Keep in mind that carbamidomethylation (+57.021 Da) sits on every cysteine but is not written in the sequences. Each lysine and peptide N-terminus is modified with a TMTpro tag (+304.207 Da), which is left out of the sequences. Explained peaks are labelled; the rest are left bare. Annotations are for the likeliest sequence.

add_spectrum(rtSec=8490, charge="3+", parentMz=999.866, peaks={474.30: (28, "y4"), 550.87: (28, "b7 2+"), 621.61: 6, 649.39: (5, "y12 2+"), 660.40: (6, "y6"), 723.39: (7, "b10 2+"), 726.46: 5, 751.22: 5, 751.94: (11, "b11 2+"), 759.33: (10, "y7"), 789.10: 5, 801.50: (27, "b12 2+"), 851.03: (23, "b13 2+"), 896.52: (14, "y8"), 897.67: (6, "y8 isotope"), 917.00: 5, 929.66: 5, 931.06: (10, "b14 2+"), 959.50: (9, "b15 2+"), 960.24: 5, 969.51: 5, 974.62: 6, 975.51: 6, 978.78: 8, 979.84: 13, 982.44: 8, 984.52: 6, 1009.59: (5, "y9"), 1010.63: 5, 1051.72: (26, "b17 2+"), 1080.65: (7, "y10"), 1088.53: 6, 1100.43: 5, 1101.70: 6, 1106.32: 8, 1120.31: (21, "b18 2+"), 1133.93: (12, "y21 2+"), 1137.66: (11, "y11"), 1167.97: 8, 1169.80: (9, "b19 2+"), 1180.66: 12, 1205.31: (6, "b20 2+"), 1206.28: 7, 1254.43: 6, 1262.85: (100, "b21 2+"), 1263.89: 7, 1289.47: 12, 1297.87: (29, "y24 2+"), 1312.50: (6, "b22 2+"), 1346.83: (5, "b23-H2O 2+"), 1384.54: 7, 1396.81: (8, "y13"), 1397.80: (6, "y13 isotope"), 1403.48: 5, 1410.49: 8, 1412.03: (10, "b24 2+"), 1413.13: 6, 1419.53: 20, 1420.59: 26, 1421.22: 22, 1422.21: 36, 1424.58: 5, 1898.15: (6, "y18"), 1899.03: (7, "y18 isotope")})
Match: VQAERPDTMLGVVCGALHVADVSLR
Match confidence: 99%
Modifications: only the fixed ones
Calculated mass: 2996.5860 Da
Backbone bonds with an ion: 17 of 24
Protein match: Acetyl-CoA carboxylase 1 (ACACA, Q13085)

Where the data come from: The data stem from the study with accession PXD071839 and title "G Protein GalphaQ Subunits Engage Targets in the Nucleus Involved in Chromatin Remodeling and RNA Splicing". The specimen is from Homo sapiens. The sample: strain: HEK293A; material: cells; extract: streptavidin pulldown of biotinylated proteins; multiplexed conditions: Galphaq(Q209L)-TurboID, Galphaq(wild type)-TurboID, TurboID-CaaX control. The proteins had been digested by trypsin. Spectra were acquired by CID fragmentation; the instrument was Orbitrap Fusion. The fragment scans are low resolution (about ±0.5 m/z).